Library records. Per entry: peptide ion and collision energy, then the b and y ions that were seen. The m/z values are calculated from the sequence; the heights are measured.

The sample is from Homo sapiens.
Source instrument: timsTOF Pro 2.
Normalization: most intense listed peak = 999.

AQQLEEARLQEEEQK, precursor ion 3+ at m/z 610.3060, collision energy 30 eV
```text
> MZ 275.1714 INT 295 = y(2)
> MZ 328.1616 INT 471 = b(3)
> MZ 441.2456 INT 541 = b(4)
> MZ 530.2751 INT 585 = y(8)^2
> MZ 533.2566 INT 458 = y(4)
> MZ 565.7936 INT 519 = y(9)^2
> MZ 630.3149 INT 436 = y(10)^2
> MZ 662.2991 INT 348 = y(5)
> MZ 694.8362 INT 260 = y(11)^2
> MZ 699.3308 INT 414 = b(6)
> MZ 751.3783 INT 916 = y(12)^2
> MZ 790.3577 INT 295 = y(6)
> MZ 815.4076 INT 999 = y(13)^2
> MZ 879.4368 INT 431 = y(14)^2
> MZ 903.4418 INT 260 = y(7)
> MZ 1259.6227 INT 242 = y(10)
```

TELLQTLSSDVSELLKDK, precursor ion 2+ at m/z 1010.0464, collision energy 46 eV
```text
> MZ 344.1816 INT 778 = b(3)
> MZ 390.2347 INT 583 = y(3)
> MZ 457.2657 INT 327 = b(4)
> MZ 503.3188 INT 734 = y(4)
> MZ 585.3243 INT 999 = b(5)
> MZ 616.4028 INT 645 = y(5)
> MZ 686.3719 INT 610 = b(6)
> MZ 745.4454 INT 539 = y(6)
> MZ 832.4775 INT 239 = y(7)
> MZ 886.4880 INT 460 = b(8)
> MZ 931.5459 INT 416 = y(8)
> MZ 1187.6154 INT 371 = b(11)
> MZ 1220.6368 INT 672 = y(11)
> MZ 1434.7686 INT 168 = y(13)
> MZ 1562.8271 INT 928 = y(14)
```

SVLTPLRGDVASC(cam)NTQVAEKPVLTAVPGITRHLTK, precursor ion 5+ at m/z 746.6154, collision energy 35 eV
```text
> MZ 300.1918 INT 430 = b(3)
> MZ 401.2395 INT 527 = b(4)
> MZ 511.8089 INT 999 = y(9)^2
> MZ 561.3431 INT 948 = y(10)^2
> MZ 755.4523 INT 601 = y(6)
> MZ 801.9882 INT 370 = y(15)^2
> MZ 850.4252 INT 42 = b(16)^2
> MZ 868.5363 INT 365 = y(7)
> MZ 925.5578 INT 314 = y(8)
> MZ 966.0754 INT 435 = y(18)^2
> MZ 1015.6097 INT 421 = y(19)^2
> MZ 1022.6105 INT 796 = y(9)
> MZ 1038.5942 INT 190 = b(10)
> MZ 1109.6313 INT 143 = b(11)
> MZ 1162.1074 INT 416 = b(22)^2
> MZ 1196.6633 INT 180 = b(12)
```

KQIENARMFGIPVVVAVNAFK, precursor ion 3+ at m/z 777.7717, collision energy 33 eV
```text
> MZ 294.1812 INT 194 = y(2)
> MZ 325.1870 INT 654 = y(6)^2
> MZ 365.2183 INT 769 = y(3)
> MZ 370.2449 INT 587 = b(3)
> MZ 424.2554 INT 497 = y(8)^2
> MZ 486.2582 INT 896 = b(8)^2
> MZ 522.3160 INT 860 = y(10)^2
> MZ 559.7924 INT 969 = b(9)^2
> MZ 578.3297 INT 557 = y(5)
> MZ 588.3032 INT 902 = b(10)^2
> MZ 607.3688 INT 54 = y(12)^2
> MZ 644.8452 INT 999 = b(11)^2
> MZ 649.3668 INT 654 = y(6)
> MZ 742.9058 INT 630 = b(13)^2
> MZ 746.4233 INT 157 = y(14)^2
> MZ 748.4352 INT 666 = y(7)
> MZ 841.9742 INT 430 = b(15)^2
> MZ 847.5036 INT 327 = y(8)
> MZ 877.4927 INT 557 = b(16)^2
> MZ 971.5091 INT 327 = b(8)
> MZ 1019.5670 INT 236 = b(19)^2
> MZ 1038.0771 INT 448 = y(19)^2
> MZ 1043.6248 INT 775 = y(10)
> MZ 1093.1012 INT 672 = b(20)^2
> MZ 1102.1064 INT 357 = y(20)^2
> MZ 1175.5990 INT 272 = b(10)
> MZ 1288.6831 INT 515 = b(11)
```

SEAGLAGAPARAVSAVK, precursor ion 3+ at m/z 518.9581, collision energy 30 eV
```text
> MZ 246.1812 INT 343 = y(2)
> MZ 288.1190 INT 76 = b(3)
> MZ 345.1405 INT 267 = b(4)
> MZ 404.2504 INT 257 = y(4)
> MZ 449.7771 INT 343 = y(9)^2
> MZ 513.8063 INT 600 = y(11)^2
> MZ 529.2617 INT 392 = b(6)
> MZ 549.3250 INT 999 = y(12)^2
> MZ 605.8669 INT 381 = y(13)^2
> MZ 634.3777 INT 527 = y(14)^2
> MZ 669.8962 INT 544 = y(15)^2
> MZ 734.4175 INT 270 = y(16)^2
> MZ 898.5469 INT 413 = y(9)
> MZ 1026.6055 INT 166 = y(11)
> MZ 1097.6426 INT 187 = y(12)
```

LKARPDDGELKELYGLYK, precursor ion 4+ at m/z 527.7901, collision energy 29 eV
```text
> MZ 242.1863 INT 732 = b(2)
> MZ 310.1761 INT 438 = y(2)
> MZ 378.7182 INT 52 = y(6)^2
> MZ 423.2602 INT 338 = y(3)
> MZ 469.3245 INT 259 = b(4)
> MZ 480.2816 INT 999 = y(4)
> MZ 491.7513 INT 362 = b(9)^2
> MZ 507.2870 INT 354 = y(8)^2
> MZ 548.2933 INT 103 = b(10)^2
> MZ 563.8290 INT 501 = y(9)^2
> MZ 643.3450 INT 660 = y(5)
> MZ 656.8610 INT 366 = y(11)^2
> MZ 676.8621 INT 474 = b(12)^2
> MZ 714.3745 INT 494 = y(12)^2
> MZ 733.4041 INT 458 = b(13)^2
> MZ 756.4291 INT 358 = y(6)
> MZ 843.4465 INT 318 = b(15)^2
> MZ 853.4526 INT 175 = b(8)
> MZ 885.4716 INT 307 = y(7)
> MZ 982.4952 INT 366 = b(9)
> MZ 1013.5666 INT 147 = y(8)
> MZ 1095.5793 INT 307 = b(10)
```

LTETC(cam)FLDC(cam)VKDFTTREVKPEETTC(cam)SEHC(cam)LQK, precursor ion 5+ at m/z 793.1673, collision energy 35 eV
```text
> MZ 215.1390 INT 672 = b(2)
> MZ 344.1816 INT 705 = b(3)
> MZ 445.2293 INT 480 = b(4)
> MZ 531.2288 INT 293 = y(8)^2
> MZ 548.2861 INT 491 = y(4)
> MZ 581.7526 INT 858 = y(9)^2
> MZ 605.2599 INT 784 = b(5)
> MZ 685.3450 INT 423 = y(5)
> MZ 809.8455 INT 265 = y(13)^2
> MZ 814.3876 INT 350 = y(6)
> MZ 865.4124 INT 446 = b(7)
> MZ 901.4196 INT 999 = y(7)
> MZ 923.4271 INT 401 = y(15)^2
> MZ 1108.5217 INT 254 = b(18)^2
> MZ 1140.4700 INT 215 = b(9)
> MZ 1172.5692 INT 248 = b(19)^2
> MZ 1263.5457 INT 305 = y(10)
```

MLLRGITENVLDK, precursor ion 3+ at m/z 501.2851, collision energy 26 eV
```text
> MZ 262.1397 INT 199 = y(2)
> MZ 342.7149 INT 320 = b(6)^2
> MZ 375.2238 INT 175 = y(3)
> MZ 474.2922 INT 206 = y(4)
> MZ 514.3170 INT 225 = b(4)
> MZ 514.7815 INT 214 = b(9)^2
> MZ 571.3384 INT 172 = b(5)
> MZ 572.8196 INT 343 = y(10)^2
> MZ 588.3351 INT 298 = y(5)
> MZ 620.8577 INT 422 = b(11)^2
> MZ 629.3617 INT 999 = y(11)^2
> MZ 684.4225 INT 219 = b(6)
> MZ 685.9037 INT 369 = y(12)^2
> MZ 717.3777 INT 126 = y(6)
> MZ 785.4702 INT 20 = b(7)
> MZ 818.4254 INT 106 = y(7)
> MZ 914.5128 INT 210 = b(8)
> MZ 1028.5558 INT 117 = b(9)
```

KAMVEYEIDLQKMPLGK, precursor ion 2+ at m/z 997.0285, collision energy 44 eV
```text
> MZ 414.2711 INT 869 = y(4)
> MZ 673.4066 INT 579 = y(6)
> MZ 722.3542 INT 999 = b(6)
> MZ 851.3968 INT 549 = b(7)
> MZ 964.4808 INT 919 = b(8)
> MZ 1079.5078 INT 889 = b(9)
> MZ 1563.8087 INT 90 = y(13)
> MZ 1579.7859 INT 380 = b(13)
```

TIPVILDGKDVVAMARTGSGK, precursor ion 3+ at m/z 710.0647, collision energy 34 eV
```text
> MZ 449.2354 INT 392 = y(5)
> MZ 676.3737 INT 656 = y(7)
> MZ 688.8694 INT 588 = y(14)^2
> MZ 746.3828 INT 502 = y(15)^2
> MZ 859.4669 INT 999 = y(17)^2
> MZ 878.4512 INT 484 = y(9)
> MZ 909.0011 INT 484 = y(18)^2
> MZ 957.5275 INT 748 = y(19)^2
> MZ 1076.5881 INT 343 = y(11)
```

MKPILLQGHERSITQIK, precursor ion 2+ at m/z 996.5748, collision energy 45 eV
```text
> MZ 388.2554 INT 999 = y(3)
> MZ 489.3031 INT 516 = y(4)
> MZ 583.3636 INT 741 = b(5)
> MZ 845.5203 INT 541 = y(7)
> MZ 1168.6433 INT 999 = y(10)
```

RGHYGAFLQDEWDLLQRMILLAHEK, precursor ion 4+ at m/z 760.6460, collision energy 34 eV
```text
> MZ 286.1404 INT 883 = b(5)^2
> MZ 351.1888 INT 465 = b(3)
> MZ 395.1932 INT 794 = b(7)^2
> MZ 451.7352 INT 938 = b(8)^2
> MZ 515.7645 INT 732 = b(9)^2
> MZ 571.2736 INT 363 = b(5)
> MZ 597.3355 INT 862 = y(5)
> MZ 619.8555 INT 62 = y(10)^2
> MZ 637.7993 INT 705 = b(11)^2
> MZ 642.3107 INT 841 = b(6)
> MZ 730.8389 INT 486 = b(12)^2
> MZ 732.9396 INT 828 = y(12)^2
> MZ 788.3524 INT 719 = b(13)^2
> MZ 789.3791 INT 342 = b(7)
> MZ 790.4531 INT 739 = y(13)^2
> MZ 883.4927 INT 630 = y(14)^2
> MZ 902.4631 INT 486 = b(8)
> MZ 948.0140 INT 595 = y(15)^2
> MZ 965.4658 INT 500 = b(16)^2
> MZ 1005.5275 INT 999 = y(16)^2
> MZ 1030.5217 INT 431 = b(9)
> MZ 1069.5568 INT 712 = y(17)^2
> MZ 1126.0988 INT 561 = y(18)^2
> MZ 1199.6331 INT 527 = y(19)^2
> MZ 1278.6626 INT 732 = b(21)^2
```

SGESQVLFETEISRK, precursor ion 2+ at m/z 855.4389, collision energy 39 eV
```text
> MZ 361.1354 INT 679 = b(4)
> MZ 390.2459 INT 999 = y(3)
> MZ 489.1940 INT 671 = b(5)
> MZ 503.3300 INT 570 = y(4)
> MZ 588.2624 INT 258 = b(6)
> MZ 632.3726 INT 585 = y(5)
> MZ 701.3464 INT 640 = b(7)
> MZ 733.4203 INT 460 = y(6)
> MZ 862.4629 INT 562 = y(7)
> MZ 977.4575 INT 515 = b(9)
> MZ 1009.5313 INT 234 = y(8)
> MZ 1122.6154 INT 570 = y(9)
> MZ 1221.6837 INT 320 = y(10)
```

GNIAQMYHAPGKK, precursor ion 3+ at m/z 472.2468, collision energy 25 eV
```text
> MZ 285.1557 INT 557 = b(3)
> MZ 319.1927 INT 366 = y(6)^2
> MZ 332.2292 INT 466 = y(3)
> MZ 429.2820 INT 509 = y(4)
> MZ 466.2446 INT 585 = y(8)^2
> MZ 500.3191 INT 109 = y(5)
> MZ 530.2739 INT 614 = y(9)^2
> MZ 565.7924 INT 999 = y(10)^2
> MZ 622.3344 INT 966 = y(11)^2
> MZ 634.8138 INT 200 = b(12)^2
> MZ 637.3780 INT 314 = y(6)
> MZ 800.4413 INT 752 = y(7)
> MZ 931.4818 INT 314 = y(8)
> MZ 1130.5775 INT 114 = y(10)
```